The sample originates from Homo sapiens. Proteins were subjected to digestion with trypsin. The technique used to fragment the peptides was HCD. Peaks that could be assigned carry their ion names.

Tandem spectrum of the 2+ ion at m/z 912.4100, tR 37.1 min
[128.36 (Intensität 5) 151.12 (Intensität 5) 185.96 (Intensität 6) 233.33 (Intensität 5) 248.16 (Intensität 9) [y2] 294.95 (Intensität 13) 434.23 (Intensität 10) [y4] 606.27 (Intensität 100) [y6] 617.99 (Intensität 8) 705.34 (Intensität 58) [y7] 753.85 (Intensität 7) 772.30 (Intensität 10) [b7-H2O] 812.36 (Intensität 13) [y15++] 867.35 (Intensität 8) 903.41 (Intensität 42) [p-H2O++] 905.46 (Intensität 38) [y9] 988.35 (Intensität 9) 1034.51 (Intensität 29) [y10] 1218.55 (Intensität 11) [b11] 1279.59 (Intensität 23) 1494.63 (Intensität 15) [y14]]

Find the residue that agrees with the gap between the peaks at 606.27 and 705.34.
The difference is 99.07, which corresponds to valine (V), residue mass 99.07.

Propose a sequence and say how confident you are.
ISQ[Deamidated]SEDEESIVGDGETK (0.85); alternatively ISQSEDEESIVGDGETK with an M+1 precursor (0.10)
Deamidation and a 13C precursor both add about 1 Da.

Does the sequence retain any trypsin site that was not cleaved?
None present.